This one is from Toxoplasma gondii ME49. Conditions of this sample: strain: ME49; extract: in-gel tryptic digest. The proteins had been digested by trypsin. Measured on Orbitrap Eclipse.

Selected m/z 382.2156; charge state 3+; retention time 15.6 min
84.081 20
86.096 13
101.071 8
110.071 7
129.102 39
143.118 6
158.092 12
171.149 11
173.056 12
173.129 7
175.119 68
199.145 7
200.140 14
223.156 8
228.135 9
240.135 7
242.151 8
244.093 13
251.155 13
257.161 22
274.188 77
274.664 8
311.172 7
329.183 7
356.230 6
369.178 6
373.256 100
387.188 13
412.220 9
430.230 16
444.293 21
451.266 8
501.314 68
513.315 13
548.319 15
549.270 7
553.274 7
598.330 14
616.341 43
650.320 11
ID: AKETVDGAVVR
How sure: 0.99
Mods: none | Mass error: +0.2 ppm | Intensity explained: 73% | Backbone bonds with an ion: 9 of 10 | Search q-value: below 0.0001 | Species: Toxoplasma gondii
What each peak is: 84.081 is immonium K-NH3; 158.092 is y1-NH3; 171.149 is int(VV-CO); 173.056 is int(DG); 175.119 is y1; 199.145 is int(VV); 200.140 is b2; 228.135 is int(GAV); 244.093 is int(DGA); 257.161 is y2-NH3; 274.188 is y2; 311.172 is b3-H2O; 329.183 is b3; 356.230 is y3-NH3; 373.256 is y3; 412.220 is b4-H2O; 430.230 is b4; 444.293 is y4; 501.314 is y5; 598.330 is y6-H2O; 616.341 is y6